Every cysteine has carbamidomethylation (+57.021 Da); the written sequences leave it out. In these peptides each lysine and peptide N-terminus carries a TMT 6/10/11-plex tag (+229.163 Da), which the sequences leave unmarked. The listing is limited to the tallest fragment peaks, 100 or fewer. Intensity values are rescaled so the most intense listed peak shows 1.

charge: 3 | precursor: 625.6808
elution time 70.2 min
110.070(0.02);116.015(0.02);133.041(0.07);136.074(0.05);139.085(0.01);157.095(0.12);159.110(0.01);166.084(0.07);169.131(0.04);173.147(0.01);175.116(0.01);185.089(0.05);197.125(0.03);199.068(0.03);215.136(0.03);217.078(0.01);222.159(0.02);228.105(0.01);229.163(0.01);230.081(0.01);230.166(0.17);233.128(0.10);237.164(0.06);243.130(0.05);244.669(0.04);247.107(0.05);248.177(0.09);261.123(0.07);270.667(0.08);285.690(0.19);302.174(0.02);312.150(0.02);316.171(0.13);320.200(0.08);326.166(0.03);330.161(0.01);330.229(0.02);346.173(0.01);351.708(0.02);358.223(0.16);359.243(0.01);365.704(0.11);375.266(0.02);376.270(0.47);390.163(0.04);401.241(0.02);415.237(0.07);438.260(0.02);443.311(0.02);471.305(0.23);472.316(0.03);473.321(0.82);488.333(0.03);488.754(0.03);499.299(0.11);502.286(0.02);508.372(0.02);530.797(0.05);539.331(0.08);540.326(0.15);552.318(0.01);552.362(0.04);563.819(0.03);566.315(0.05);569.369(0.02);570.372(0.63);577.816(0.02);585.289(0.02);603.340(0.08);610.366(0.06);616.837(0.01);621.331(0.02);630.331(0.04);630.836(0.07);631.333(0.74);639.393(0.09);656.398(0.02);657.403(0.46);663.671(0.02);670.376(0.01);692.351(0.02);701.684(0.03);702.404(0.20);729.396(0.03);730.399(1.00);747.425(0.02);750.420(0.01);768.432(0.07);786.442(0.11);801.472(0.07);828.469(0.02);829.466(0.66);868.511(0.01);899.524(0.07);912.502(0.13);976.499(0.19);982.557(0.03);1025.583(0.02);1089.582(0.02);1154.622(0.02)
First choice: QICVVM[Oxidation]LESPPK [very high]
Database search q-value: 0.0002 | Measured neutral mass: 1874.021 Da | Residues the ladder does not order: none
Peaks accounted for: 133.041 [imm. C(cam)], 157.095 [internal-SP-28], 185.089 [internal-SP], 199.068 [internal-ES-18], 215.136 [internal-LE-28], 217.078 [internal-ES], 230.166 [cleaved tag], 233.128 [internal-M[Oxidation]L-28], 237.164 [y2^2], 243.130 [internal-LE], 247.107 [internal-VM[Oxidation]], 261.123 [internal-M[Oxidation]L], 285.690 [y3^2], 312.150 [internal-LES-18], 320.200 [y4-18^2], 330.161 [internal-LES], 330.229 [a1], 346.173 [internal-VVM[Oxidation]], 358.223 [b1], 359.243 [y1-17], 376.270 [y1], 390.163 [internal-M[Oxidation]LE], 443.311 [a2], 471.305 [b2], 473.321 [y2], 552.362 [y3-18], 570.372 [y3], 603.340 [a3], 631.333 [b3], 639.393 [y4-18], 657.403 [y4], 702.404 [a4], 730.399 [b4], 768.432 [y5-18], 786.442 [y5], 801.472 [a5], 829.466 [b5], 899.524 [y6], 912.502 [b6-64], 976.499 [b6], 982.557 [y7-64], 1025.583 [b7-64], 1089.582 [b7], 1154.622 [b8-64]

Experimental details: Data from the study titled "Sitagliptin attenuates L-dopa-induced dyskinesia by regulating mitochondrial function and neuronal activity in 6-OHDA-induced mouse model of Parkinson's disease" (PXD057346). Sample organism: Mus musculus. Sample conditions: run type: fraction series; material: striatum; mixed conditions: vehicle + L-dopa and sitagliptin + L-dopa; fraction: fraction 07. Protein cleavage by trypsin. The fragmentation method was HCD, and the measurements were made on Orbitrap Exploris 240.